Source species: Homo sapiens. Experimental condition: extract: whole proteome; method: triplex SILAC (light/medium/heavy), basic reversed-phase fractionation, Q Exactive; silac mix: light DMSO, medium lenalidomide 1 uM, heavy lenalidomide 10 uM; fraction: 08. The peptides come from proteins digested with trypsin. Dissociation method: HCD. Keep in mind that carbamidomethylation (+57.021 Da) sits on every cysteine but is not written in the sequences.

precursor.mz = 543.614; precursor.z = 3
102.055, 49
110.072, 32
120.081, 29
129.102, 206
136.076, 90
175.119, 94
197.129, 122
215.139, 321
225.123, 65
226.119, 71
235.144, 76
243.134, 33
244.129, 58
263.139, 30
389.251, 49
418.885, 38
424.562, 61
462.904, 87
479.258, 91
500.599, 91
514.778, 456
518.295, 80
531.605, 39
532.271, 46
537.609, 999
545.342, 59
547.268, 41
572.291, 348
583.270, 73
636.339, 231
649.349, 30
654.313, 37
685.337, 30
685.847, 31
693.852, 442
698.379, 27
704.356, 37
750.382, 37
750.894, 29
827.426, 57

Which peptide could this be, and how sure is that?
ELDKDAPRADEITR
Confidence: high, 99%
Could also be: n/a

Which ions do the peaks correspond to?
175.119 y(1)+ | 389.251 y(3)+ | 518.295 y(4)+ | 704.356 y(6)+ | 479.258 y(8)++ | 514.778 y(9)++ | 572.291 y(10)++ | 636.339 y(11)++ | 424.562 y(11)+++ | 693.852 y(12)++ | 462.904 y(12)+++ | 500.599 y(13)+++ | 243.134 b(2)+ | 685.337 y(12)-NH3++ | 225.123 b(2)-H2O+ | 583.270 b(5)-H2O+ | 654.313 b(6)-H2O+ | 547.268 b(10)-H2O++ | 102.055 a(1)+ | 215.139 a(2)+ | 537.609 parent-H2O+++ | 244.129 internal DK